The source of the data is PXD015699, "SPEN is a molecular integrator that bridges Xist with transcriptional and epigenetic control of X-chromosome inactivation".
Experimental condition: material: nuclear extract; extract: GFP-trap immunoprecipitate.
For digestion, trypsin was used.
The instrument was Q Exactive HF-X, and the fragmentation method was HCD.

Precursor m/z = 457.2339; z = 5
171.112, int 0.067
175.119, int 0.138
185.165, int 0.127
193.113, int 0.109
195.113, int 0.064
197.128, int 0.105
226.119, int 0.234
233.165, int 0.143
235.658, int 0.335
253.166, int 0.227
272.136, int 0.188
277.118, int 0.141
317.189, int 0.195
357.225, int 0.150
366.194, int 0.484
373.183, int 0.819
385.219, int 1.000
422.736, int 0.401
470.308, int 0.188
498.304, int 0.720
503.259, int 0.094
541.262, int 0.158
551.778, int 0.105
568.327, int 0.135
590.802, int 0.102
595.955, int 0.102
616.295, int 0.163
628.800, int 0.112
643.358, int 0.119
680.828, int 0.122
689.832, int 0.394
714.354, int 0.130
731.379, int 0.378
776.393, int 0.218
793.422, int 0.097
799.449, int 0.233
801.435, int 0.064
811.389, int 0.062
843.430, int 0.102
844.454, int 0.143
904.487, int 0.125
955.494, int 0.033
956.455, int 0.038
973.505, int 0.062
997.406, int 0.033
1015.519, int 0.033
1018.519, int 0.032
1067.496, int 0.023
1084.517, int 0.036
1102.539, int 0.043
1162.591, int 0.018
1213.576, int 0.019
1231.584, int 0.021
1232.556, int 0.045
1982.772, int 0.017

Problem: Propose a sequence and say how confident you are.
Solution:
  LRDLYDKFEEELGNRQEK (99%)

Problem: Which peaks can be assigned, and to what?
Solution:
171.11  internal LG
193.11  b3(2+)
253.17  b2-17
272.14  internal RD
277.12  internal FE
357.23  a3
366.19  y6(2+)
385.22  b3
422.74  y7(2+)
470.31  a4
498.30  b4
541.26  y13(3+)
551.78  y9(2+)
590.80  b9(2+)
616.30  y10(2+)
643.36  b5-18
680.83  y11-18(2+)
689.83  y11(2+)
714.35  y6-17
731.38  y6
776.39  b6
811.39  y13(2+)
844.45  y7
904.49  b7
955.49  y8-18
973.51  y8
1102.54  y9
1162.59  b9-18
1213.58  y10-18
1231.58  y10